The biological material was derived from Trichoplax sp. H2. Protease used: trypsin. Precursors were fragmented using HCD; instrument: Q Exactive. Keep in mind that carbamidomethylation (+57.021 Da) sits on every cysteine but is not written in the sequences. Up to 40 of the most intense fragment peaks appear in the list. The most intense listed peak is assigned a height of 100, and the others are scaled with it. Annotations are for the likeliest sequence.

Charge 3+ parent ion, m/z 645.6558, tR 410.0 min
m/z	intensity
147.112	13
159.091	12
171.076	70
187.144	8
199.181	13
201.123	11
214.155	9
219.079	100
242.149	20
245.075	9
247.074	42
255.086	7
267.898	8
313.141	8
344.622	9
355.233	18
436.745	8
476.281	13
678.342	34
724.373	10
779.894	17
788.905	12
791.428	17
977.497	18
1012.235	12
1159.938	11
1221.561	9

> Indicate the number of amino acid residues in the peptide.
16 amino acid residues.

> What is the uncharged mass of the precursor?
Computed: 1933.946 Da. Method: (m/z − 1.00728) × 3.

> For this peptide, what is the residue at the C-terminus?
Residue: lysine (K).

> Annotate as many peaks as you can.
219.079: a2, 247.074: b2, 678.342: y6, 242.149: int(IQ), 977.497: y8, 355.233: int(IQL), 791.428: y7, 779.894: y13-NH3++, 476.281: y4, 147.112: y1, 159.091: immonium W, 201.123: int(LS), 724.373: y12++, 214.155: int(IQ-CO), 1221.561: y10, 245.075: int(DE)

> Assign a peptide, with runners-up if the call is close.
DMIQLIDEWLSDNSKK
How sure: high, 99%

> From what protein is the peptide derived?
Poly(A)-specific ribonuclease RNA-binding domain-containing protein (TRIADDRAFT_52927, B3RMU1, Trichoplax adhaerens), residues 200 to 215.

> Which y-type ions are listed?
y1, y4, y6, y7, y8, y10 and y12.

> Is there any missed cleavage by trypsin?
n = 1; after K15.